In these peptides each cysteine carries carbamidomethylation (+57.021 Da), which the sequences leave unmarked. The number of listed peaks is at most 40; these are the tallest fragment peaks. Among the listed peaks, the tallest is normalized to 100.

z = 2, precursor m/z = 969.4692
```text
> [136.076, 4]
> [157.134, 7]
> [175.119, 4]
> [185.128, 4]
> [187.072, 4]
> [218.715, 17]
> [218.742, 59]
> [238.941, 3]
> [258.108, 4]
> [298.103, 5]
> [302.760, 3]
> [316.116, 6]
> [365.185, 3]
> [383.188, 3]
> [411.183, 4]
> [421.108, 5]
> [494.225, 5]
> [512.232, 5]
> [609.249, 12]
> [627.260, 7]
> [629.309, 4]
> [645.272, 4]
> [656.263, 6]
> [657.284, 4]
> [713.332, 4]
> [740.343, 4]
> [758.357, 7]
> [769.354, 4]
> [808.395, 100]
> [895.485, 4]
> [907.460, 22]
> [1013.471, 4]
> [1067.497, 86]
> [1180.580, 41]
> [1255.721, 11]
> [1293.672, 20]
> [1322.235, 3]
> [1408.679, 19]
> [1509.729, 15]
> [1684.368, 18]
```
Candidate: EGELTDLICVPSSYQAR 99%
Mods: only the fixed ones; Chemical formula: C82H132N22O30S; Intensity explained: 66%; Bond coverage: 10 of 16; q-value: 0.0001; Observed mass: 1936.924 Da; Residues whose order the peaks leave open: E1-G2, P11-A16
Marked peaks: 175.119 is y1, 808.395 is y7, 907.460 is y8, 1067.497 is y9, 1180.580 is y10, 1293.672 is y11, 1408.679 is y12, 1509.729 is y13, 187.072 is b2, 316.116 is b3, 645.272 is b6, 758.357 is b7, 298.103 is b3-H2O, 411.183 is b4-H2O, 512.232 is b5-H2O, 627.260 is b6-H2O, 740.343 is b7-H2O, 1013.471 is b9-H2O, 136.076 is imm. Y

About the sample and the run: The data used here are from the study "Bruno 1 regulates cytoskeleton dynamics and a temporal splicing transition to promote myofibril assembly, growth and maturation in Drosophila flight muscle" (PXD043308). Sample organism: Drosophila melanogaster. Sample conditions: material: flight muscle. Enzyme: trypsin. Fragment spectra were generated by HCD and measured on Q Exactive HF.